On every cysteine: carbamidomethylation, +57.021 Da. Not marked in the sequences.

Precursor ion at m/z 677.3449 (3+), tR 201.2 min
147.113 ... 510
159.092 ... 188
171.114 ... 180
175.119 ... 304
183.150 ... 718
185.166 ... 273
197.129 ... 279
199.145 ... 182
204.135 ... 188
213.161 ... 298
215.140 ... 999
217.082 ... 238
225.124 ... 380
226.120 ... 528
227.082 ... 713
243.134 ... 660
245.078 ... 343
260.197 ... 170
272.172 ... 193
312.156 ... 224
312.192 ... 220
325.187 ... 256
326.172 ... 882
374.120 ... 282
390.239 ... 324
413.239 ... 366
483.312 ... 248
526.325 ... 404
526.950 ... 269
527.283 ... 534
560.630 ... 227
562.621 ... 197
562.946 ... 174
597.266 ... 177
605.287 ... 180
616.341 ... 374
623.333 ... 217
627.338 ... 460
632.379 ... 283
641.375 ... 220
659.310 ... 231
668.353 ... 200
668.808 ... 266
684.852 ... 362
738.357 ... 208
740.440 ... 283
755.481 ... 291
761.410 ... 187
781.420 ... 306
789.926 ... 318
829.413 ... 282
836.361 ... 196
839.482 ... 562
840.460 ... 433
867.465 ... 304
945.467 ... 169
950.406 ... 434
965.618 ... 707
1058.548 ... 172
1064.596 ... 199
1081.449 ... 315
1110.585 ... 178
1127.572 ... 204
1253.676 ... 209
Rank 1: (+42.01)-ISLGLPVGAVMNCADNTGAK 40%
Labelled peaks: 147.113 is y1, 215.140 is a2, 225.124 is b2-18, 243.134 is b2, 325.187 is internal PVGA, 413.239 is b4, 526.325 is b5, 605.287 is y6, 659.310 is y7-17, 836.361 is y8, 950.406 is y9, 1081.449 is y10

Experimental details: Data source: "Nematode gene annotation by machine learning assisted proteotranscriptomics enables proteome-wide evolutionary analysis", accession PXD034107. The origin of the sample is Caenorhabditis elegans. Proteotranscriptomics study combining RNA sequencing with mass spectrometry proteomics and machine learning quality control to improve gene annotations across many nematode species. Protein extracts from each species were separated by SDS-PAGE and each lane was cut into eight gel slices, which were measured separately. Recorded for this sample: fraction: gel slice 7. Digest: trypsin. The mass spectrometer used was Q Exactive, with HCD as the fragmentation method.